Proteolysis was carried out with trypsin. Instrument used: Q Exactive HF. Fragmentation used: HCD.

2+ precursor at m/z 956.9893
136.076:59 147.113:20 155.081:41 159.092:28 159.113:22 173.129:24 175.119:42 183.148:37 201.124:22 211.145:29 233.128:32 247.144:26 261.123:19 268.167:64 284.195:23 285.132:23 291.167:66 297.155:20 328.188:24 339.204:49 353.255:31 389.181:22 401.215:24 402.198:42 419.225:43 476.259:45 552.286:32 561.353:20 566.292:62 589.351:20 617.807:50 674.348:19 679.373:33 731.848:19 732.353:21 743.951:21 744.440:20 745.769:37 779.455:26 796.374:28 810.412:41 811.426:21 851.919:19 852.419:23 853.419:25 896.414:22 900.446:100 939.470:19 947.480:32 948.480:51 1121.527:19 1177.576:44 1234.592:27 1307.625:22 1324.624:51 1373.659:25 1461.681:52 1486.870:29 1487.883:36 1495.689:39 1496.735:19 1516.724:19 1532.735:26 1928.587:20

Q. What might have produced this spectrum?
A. IPGLAHFTEHMLFQGSK [99%]

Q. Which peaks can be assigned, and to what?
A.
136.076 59 none
147.113 20 y1
155.081 41 int. PG
159.092 28 none
159.113 22 none
173.129 24 none
175.119 42 none
183.148 37 a2
201.124 22 none
211.145 29 b2
233.128 32 none
247.144 26 none
261.123 19 none
268.167 64 b3
284.195 23 none
285.132 23 none
291.167 66 y3
297.155 20 none
328.188 24 none
339.204 49 int. PGLA
353.255 31 none
389.181 22 none
401.215 24 y4-18
402.198 42 y4-17
419.225 43 y4
476.259 45 int. PGLAH
552.286 32 b10^2
561.353 20 a6
566.292 62 y5
589.351 20 b6
617.807 50 b11^2
674.348 19 b12^2
679.373 33 y6
731.848 19 none
732.353 21 none
743.951 21 none
744.440 20 none
745.769 37 none
779.455 26 none
796.374 28 none
810.412 41 y7
811.426 21 none
851.919 19 y15^2
852.419 23 y15^2 iso1
853.419 25 none
896.414 22 none
900.446 100 y16^2
939.470 19 none
947.480 32 y8
948.480 51 parent-17^2
1121.527 19 none
1177.576 44 y10
1234.592 27 b11
1307.625 22 y11-17
1324.624 51 y11
1373.659 25 none
1461.681 52 y12
1486.870 29 none
1487.883 36 none
1495.689 39 none
1496.735 19 none
1516.724 19 none
1532.735 26 y13
1928.587 20 none